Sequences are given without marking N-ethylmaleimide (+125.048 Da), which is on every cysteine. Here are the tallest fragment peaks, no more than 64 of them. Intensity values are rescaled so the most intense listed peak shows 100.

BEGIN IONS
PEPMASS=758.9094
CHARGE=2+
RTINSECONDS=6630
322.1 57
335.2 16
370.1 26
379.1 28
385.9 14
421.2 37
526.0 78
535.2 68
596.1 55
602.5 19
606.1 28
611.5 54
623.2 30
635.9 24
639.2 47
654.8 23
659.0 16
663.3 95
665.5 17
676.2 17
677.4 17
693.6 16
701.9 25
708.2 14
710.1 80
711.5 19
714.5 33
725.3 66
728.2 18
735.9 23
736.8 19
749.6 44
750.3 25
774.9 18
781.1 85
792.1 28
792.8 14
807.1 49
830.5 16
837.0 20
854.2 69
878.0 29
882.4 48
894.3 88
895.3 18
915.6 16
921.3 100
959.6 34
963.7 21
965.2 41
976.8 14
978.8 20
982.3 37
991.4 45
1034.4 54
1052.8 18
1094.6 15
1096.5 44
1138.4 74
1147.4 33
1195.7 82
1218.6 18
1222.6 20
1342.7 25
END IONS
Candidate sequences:
- NIAALIEEGANVFR, 0.99
Precursor error: -0.2 ppm; Matched intensity: 43%; Bonds covered: 12 of 13; Precursor neutral mass: 1515.804 Da
Annotation:
322.1,y2
370.1,b4
421.2,y3
535.2,y4
596.1,b6
606.1,y5
663.3,y6
701.9,y13 2+
708.2,b7-NH3
725.3,b7
749.6,prec-H2O 2+
792.1,y7
854.2,b8
921.3,y8
982.3,b10
1034.4,y9
1096.5,b11
1147.4,y10
1195.7,b12
1218.6,y11
1342.7,b13

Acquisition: Enzymatic digestion was performed using trypsin. Fragment spectra were generated by CID and measured on Orbitrap Fusion Lumos. Low-resolution MS/MS; allow 0.5 m/z on fragment masses.